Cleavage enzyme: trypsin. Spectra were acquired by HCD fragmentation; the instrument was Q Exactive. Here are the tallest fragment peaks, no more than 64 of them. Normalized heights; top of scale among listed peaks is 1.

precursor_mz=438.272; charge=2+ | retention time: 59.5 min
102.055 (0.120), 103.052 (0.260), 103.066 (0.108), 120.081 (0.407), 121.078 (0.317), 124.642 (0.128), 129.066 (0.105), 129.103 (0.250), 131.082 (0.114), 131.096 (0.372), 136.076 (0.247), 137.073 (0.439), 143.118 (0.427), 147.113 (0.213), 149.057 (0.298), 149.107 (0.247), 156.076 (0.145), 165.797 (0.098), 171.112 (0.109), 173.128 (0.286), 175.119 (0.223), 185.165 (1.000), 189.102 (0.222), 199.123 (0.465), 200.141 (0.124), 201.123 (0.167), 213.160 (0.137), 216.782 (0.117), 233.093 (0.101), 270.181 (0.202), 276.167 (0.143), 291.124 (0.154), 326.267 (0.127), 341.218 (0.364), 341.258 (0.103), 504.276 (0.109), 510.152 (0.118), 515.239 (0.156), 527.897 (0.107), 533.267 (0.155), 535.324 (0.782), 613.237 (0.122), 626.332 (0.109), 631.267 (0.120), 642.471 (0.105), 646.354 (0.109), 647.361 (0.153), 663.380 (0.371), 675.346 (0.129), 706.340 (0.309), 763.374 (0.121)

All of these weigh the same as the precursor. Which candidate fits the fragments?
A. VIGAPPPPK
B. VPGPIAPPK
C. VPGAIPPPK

A, sequence VIGAPPPPK.

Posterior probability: 98%
Peaks accounted for:
147.113,y1
663.380,y7
213.160,b2
270.181,b3
341.218,b4
535.324,b6
129.103,y1-H2O
646.354,y7-NH3
185.165,a2